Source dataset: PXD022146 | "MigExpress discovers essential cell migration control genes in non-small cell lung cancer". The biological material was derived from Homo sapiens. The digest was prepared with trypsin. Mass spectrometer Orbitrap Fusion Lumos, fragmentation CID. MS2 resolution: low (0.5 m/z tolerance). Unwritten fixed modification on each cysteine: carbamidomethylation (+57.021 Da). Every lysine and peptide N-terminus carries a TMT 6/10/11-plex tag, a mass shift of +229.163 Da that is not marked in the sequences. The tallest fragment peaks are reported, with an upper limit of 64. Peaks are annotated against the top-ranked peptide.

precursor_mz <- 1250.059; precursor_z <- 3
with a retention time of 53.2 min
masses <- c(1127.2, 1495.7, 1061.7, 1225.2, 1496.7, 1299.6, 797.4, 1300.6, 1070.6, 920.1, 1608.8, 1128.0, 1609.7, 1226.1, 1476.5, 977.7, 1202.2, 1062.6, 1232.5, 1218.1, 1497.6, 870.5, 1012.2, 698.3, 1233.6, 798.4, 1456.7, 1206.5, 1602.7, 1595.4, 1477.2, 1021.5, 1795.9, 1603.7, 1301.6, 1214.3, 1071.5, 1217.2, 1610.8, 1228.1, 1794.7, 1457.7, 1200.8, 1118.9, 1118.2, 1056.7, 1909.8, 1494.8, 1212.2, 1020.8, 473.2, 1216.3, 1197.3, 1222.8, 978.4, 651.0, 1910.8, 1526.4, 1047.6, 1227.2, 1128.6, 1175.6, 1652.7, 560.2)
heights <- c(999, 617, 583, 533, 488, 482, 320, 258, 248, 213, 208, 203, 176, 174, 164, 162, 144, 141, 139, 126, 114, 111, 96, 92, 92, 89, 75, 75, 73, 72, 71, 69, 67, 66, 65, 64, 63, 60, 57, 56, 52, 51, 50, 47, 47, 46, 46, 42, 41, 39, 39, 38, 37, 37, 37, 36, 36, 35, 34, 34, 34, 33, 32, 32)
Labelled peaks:
473.2: y2+ +PK
560.2: y3+ +S
1299.6: y10+
1495.7: y12+ +PV
1608.8: y13+ +L
1909.8: y16+ +DSV
1476.5: y26++
698.3: b5+
797.4: b6+ +V
870.5: b15++
920.1: b16++ +V
977.7: b17++ +D
1070.6: b19++ +SV
1127.2: b20++ +L
1175.6: b21++ +P
1225.2: b22++ +V
1012.2: b18-H2O++
1061.7: b19-H2O++
1118.2: b20-H2O++
798.4: b6+ 13C
1300.6: y10+ 13C
1496.7: y12+ 13C
1609.7: y13+ 13C
1910.8: y16+ 13C
Possible peptides:
1. LQGAVVPPVNGVEIHVDSVLPVPPIEFGVSPK | 90%
Modifications: only the fixed ones | Monoisotopic mass: 3747.1381 Da | Matched intensity: 69% | Backbone bonds with an ion: 11 of 31 | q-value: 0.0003 | Protein match: Protein PRRC2B (PRRC2B, Q5JSZ5) | Location: 1760-1791 | Organism: Homo sapiens | Neutral mass: 3747.155 Da